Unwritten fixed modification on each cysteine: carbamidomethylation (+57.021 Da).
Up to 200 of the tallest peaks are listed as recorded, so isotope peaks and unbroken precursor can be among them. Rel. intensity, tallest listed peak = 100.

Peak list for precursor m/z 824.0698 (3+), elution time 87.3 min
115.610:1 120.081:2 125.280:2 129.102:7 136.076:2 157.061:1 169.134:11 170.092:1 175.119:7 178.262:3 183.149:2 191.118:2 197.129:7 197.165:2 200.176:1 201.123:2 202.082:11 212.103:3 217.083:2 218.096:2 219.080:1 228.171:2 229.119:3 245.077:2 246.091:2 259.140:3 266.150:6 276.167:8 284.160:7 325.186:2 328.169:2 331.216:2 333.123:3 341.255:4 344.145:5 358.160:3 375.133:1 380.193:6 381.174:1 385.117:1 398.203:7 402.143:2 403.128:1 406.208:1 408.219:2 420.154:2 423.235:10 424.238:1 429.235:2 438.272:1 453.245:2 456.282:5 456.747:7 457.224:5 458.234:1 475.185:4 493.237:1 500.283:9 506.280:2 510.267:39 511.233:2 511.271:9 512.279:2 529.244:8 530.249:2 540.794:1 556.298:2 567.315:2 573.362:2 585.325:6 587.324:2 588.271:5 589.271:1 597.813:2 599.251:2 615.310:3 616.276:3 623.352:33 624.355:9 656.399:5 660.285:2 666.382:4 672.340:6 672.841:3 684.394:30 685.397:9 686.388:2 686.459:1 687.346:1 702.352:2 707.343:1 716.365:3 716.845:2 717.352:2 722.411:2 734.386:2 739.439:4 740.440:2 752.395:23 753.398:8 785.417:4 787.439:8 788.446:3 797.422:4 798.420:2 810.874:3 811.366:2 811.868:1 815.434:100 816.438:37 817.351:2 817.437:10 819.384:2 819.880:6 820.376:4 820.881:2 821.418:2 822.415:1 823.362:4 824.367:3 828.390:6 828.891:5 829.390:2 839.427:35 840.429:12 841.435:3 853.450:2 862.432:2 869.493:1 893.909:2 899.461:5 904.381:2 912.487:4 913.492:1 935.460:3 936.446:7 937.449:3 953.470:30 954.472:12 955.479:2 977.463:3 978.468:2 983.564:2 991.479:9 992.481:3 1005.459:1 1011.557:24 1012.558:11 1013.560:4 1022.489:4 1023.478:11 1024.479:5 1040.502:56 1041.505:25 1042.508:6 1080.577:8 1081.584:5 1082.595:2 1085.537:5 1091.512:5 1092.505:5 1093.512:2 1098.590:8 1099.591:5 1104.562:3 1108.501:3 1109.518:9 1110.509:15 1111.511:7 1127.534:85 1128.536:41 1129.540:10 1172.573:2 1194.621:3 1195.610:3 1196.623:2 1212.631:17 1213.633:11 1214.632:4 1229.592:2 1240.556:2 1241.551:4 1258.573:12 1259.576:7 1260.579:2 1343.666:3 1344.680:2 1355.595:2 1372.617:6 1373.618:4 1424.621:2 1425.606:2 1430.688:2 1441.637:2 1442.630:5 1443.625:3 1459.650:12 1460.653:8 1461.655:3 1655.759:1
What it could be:
1) KVIDEVMPVSNMSSNSEISFTR | 99%
Modifications: none
Elemental formula: C104H172N28O37S2
Monoisotopic mass: 2469.1880 Da
Mass error: -0.2 ppm
Taxon: Saccharomyces cerevisiae
Neutral mass: 2469.188 Da
Peaks accounted for:
y1	175.119
y2	276.167
y3	423.235
y4	510.267
y5	623.352
y6	752.395
y7	839.427
y8	953.470
y9	1040.502
y10	1127.534
y11	1258.573
y12	1372.617
y13	1459.650
y15	1655.759
y15^2	828.390
y16^2	893.909
b2	228.171
b3	341.255
b4	456.282
b5	585.325
b6	684.394
b7	815.434
b7^2	408.219
b8	912.487
b8^2	456.747
b9	1011.557
b9^2	506.280
b10	1098.590
b11	1212.631
b12	1343.666
b12^2	672.340
y2-NH3	259.140
y3-NH3	406.208
y4-NH3	493.237
y6-H2O	734.386
y7-H2O	821.418
y8-H2O	935.460
y8-NH3	936.446
y9-H2O	1022.489
y9-NH3	1023.478
y10-H2O	1109.518
y10-NH3	1110.509
y11-H2O	1240.556
y11-NH3	1241.551
y12-NH3	1355.595
y13-H2O	1441.637
y13-NH3	1442.630
y15-H2O^2	819.384
y15-NH3^2	819.880
b4-H2O	438.272
b5-H2O	567.315
b5-H2O^2	284.160
b6-H2O	666.382
b7-H2O	797.422
b10-H2O	1080.577
b10-H2O^2	540.794
b11-H2O	1194.621
b11-NH3	1195.610
b11-H2O^2	597.813
b13-NH3^2	707.343
a2	200.176
a6	656.399
a7	787.439
a9	983.564
int. PV-CO	169.134
int. PV	197.129
int. IS	201.123
int. SN	202.082
int. SE	217.083
int. NM-CO	218.096
int. MS	219.080
int. ID	229.119
int. DE	245.077
int. NM	246.091
int. VMP	328.169
int. SNM	333.123
int. DEV	344.145
int. IDE	358.160
int. PVSN	398.203
int. SNMS	420.154
int. DEVM	475.185
int. PVSNM	529.244
int. PVSNMS	616.276
immonium F	120.081
y3+i	424.238
y4+i	511.271
y4+2i	512.279
int. PVSNM+i	530.249
y5+i	624.355
b12^2+i	672.841
b6+i	685.397
y6+i	753.398
a7+i	788.446
b7-H2O+i	798.420
b7+i	816.438
b7+2i	817.437
y15-NH3^2+i	820.376
y15-NH3^2+2i	820.881
y7-H2O+i	822.415
y15^2+i	828.891
y15^2+2i	829.390
y7+i	840.429
y7+2i	841.435
b8+i	913.492
y8-NH3+i	937.449
y8+i	954.472
y8+2i	955.479
b9+i	1012.558
b9+2i	1013.560
y9-NH3+i	1024.479
y9+i	1041.505
y9+2i	1042.508
b10-H2O+i	1081.584
b10-H2O+2i	1082.595
b10+i	1099.591
y10-NH3+i	1111.511
y10+i	1128.536
y10+2i	1129.540
b11-NH3+i	1196.623
b11+i	1213.633
b11+2i	1214.632
y11+i	1259.576
y11+2i	1260.579
b12+i	1344.680
y12+i	1373.618
y13-NH3+i	1443.625
y13+i	1460.653
y13+2i	1461.655

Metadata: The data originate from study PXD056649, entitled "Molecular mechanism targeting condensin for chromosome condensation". The specimen is from Saccharomyces cerevisiae. The sample: material: recombinant full-length Sgo1 with condensin holo-complex; treatment: BS3 crosslinking; extract: gel band, GluC then trypsin digest. Protease: trypsin. Recorded on Orbitrap Fusion Lumos.